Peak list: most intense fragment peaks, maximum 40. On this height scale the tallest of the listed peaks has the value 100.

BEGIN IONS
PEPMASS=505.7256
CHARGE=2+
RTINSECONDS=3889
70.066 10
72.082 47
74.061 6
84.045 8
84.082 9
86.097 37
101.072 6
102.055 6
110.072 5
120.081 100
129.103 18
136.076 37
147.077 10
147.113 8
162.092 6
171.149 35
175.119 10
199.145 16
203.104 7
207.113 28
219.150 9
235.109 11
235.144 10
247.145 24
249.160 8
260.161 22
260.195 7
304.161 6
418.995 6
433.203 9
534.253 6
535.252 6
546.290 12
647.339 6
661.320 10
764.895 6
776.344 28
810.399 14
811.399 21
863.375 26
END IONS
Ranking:
  FSDDIEER	high, 99%
Modifications: none
Molecular formula: C42H63N11O18
Protein match: Protein SEY1 (SEY1, Q99287)
Location: 445-452
Protein's organism: Saccharomyces cerevisiae
Observed mass: 1009.437 Da
Order not fixed by the main ion series: none
Interpreted peaks: 84.045 immonium E-H2O, 86.097 immonium L/I, 102.055 immonium E, 120.081 immonium F, 175.119 y1, 207.113 a2, 235.109 b2, 304.161 y2, 433.203 y3, 546.290 y4, 661.320 y5, 776.344 y6, 863.375 y7

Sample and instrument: The sample is from Saccharomyces cerevisiae. Conditions of this sample: treatment: anti-FLAG pull-down (bait Xrn1-FLAG); extract: SDS-PAGE in-gel tryptic digest. Digestion of the proteins employed trypsin. Run on Q Exactive, fragmented with HCD.